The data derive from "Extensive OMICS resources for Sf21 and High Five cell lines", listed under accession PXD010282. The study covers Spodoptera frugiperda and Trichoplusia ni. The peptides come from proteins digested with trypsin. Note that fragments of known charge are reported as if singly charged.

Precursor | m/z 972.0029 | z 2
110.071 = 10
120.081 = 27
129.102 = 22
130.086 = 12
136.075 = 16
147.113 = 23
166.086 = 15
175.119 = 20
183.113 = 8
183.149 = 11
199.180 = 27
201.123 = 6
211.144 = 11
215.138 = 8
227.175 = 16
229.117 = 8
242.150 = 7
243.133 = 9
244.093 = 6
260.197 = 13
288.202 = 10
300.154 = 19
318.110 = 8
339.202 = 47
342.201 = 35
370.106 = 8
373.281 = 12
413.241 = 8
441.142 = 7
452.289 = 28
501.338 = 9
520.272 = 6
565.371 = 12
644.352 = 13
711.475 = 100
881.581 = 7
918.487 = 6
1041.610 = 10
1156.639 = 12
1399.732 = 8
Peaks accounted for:
ion	m/z
y1-H2O	129.102
y1-NH3	130.086
y1	147.113
IP-CO internal	183.149
a2	199.180
LD-CO internal	201.123
IP internal	211.144
b2	227.175
LD internal	229.117
LQ internal	242.150
NE internal	244.093
y2	260.197
LDA internal	300.154
DAM internal	318.110
PLQ internal	339.202
b3	342.201
y3	373.281
b4	413.241
IPLQ internal	452.289
y4	501.338
PLQLL internal	565.371
y6	711.475
y8	881.581
y9	1041.610
y10	1156.639
y12	1399.732
What it could be:
1. ILDAMNEDC[Carbamidomethyl]GIPLQLLK 99%
Modifications: carbamidomethylation on C9
Theoretical neutral mass: 1941.9904 Da
Cleavages seen: 12 of 16
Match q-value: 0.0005
Observed mass: 1941.991 Da